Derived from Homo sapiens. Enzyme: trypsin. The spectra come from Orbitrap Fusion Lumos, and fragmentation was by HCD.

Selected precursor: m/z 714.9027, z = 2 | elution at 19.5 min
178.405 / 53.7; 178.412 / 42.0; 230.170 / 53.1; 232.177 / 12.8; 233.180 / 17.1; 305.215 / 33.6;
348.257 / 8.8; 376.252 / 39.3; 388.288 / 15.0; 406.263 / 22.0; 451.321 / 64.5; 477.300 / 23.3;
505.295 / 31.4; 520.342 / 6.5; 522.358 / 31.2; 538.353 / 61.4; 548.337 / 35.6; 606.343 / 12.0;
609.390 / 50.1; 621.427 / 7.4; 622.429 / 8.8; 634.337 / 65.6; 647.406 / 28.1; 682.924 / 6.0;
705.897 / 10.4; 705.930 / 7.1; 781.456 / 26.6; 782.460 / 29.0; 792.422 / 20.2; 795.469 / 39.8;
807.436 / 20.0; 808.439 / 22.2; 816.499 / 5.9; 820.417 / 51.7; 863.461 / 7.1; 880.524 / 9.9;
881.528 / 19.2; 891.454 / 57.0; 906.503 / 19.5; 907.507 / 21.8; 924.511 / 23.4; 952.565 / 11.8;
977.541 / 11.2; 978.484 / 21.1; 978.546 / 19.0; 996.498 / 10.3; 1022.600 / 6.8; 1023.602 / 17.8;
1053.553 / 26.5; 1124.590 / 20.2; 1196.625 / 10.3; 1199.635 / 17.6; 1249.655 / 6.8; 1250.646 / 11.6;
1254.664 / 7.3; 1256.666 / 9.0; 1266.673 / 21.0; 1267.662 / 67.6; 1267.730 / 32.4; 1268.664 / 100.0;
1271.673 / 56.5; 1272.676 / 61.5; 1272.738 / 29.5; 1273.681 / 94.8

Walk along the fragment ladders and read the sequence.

The precursor is at m/z 714.9027, its charge is 2+, and its neutral mass is 1427.791 Da.

y ions in order from the C-terminus, measured from water plus a proton (19.018):
y1 451.321: +432.303 = K(+304.21)
y2 538.353: +87.032 = S
y3 609.390: +71.037 = A
y4 795.469: +186.079 = W
y5 924.511: +129.042 = E
y6 1053.553: +129.042 = E
Beyond the last y ion, up to the whole peptide (MH+): 375.25 = A with the terminal +304.21

Starting from a proton (1.007), the b series reads from the N-terminus:
b1 376.252: +375.245 = A with the terminal +304.21
b2 505.295: +129.043 = E
b3 634.337: +129.042 = E
b4 820.417: +186.080 = W
b5 891.454: +71.037 = A
b6 978.484: +87.030 = S
The whole peptide (MH+ - H2O) lies 432.30 above the last b ion, matching K(+304.21)

The peptide [+304.2071]-AEEWASK[+304.2071] is the match, with a theoretical mass of 1427.791 Da.

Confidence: near certain
Matched peaks: 305.215 -> cleaved tag | 348.257 -> a1 | 376.252 -> b1 | 451.321 -> y1 | 477.300 -> a2 | 505.295 -> b2 | 520.342 -> y2-H2O | 538.353 -> y2 | 606.343 -> a3 | 609.390 -> y3 | 634.337 -> b3 | 705.897 -> parent-H2O^2 | 792.422 -> a4 | 795.469 -> y4 | 820.417 -> b4 | 863.461 -> a5 | 891.454 -> b5 | 906.503 -> y5-H2O | 907.507 -> y5-H2O isotope | 924.511 -> y5 | 978.484 -> b6 | 1053.553 -> y6